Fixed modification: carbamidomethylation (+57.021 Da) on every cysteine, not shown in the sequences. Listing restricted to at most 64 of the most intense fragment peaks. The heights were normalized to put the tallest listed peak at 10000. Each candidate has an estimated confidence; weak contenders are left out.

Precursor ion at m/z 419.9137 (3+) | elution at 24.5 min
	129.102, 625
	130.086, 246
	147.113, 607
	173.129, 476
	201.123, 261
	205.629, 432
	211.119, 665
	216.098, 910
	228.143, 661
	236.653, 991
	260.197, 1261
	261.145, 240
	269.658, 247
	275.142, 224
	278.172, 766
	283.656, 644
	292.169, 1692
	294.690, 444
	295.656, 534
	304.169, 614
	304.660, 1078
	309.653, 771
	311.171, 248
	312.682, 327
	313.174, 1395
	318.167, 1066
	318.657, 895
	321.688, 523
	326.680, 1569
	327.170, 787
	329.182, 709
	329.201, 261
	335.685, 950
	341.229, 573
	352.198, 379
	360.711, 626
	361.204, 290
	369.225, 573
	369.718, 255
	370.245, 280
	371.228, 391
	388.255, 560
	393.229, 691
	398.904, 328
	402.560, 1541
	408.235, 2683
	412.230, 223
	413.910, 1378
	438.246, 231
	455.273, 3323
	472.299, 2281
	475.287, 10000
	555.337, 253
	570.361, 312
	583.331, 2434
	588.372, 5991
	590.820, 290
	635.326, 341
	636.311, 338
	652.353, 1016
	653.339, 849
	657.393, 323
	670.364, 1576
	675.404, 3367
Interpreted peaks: 147.113 = y1+ +K; 260.197 = y2+ +L; 388.255 = y3+ +Q; 475.287 = y4+ +S; 588.372 = y5+ +L; 294.690 = y5++; 675.404 = y6+ +S; 228.143 = b2+ +AR; 341.229 = b3+ +I; 455.273 = b4+ +N; 583.331 = b5+ +Q; 292.169 = b5++; 670.364 = b6+ +S; 335.685 = b6++; 129.102 = y1-H2O+; 130.086 = y1-NH3+; 370.245 = y3-H2O+; 371.228 = y3-NH3+; 570.361 = y5-H2O+; 657.393 = y6-H2O+; 329.201 = y6-H2O++; 393.229 = y7-H2O++; 211.119 = b2-NH3+; 438.246 = b4-NH3+; 283.656 = b5-NH3++; 652.353 = b6-H2O+; 653.339 = b6-NH3+; 326.680 = b6-H2O++; 327.170 = b6-NH3++; 555.337 = a5+; 413.910 = parent-H2O+++; 173.129 = internal-SL-CO; 201.123 = internal-SL; 216.098 = internal-QS; 311.171 = internal-QSL-H2O; 329.182 = internal-QSL
Putative IDs:
#1 ARINQSLSQLK, probability 0.99
Mods: none; Elemental formula: C53H96N18O17; Mass error: -0.6 ppm; Share of listed intensity explained: 70%; Observed mass: 1256.719 Da

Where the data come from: The fragments were produced by HCD. The peptides are synthetic standards.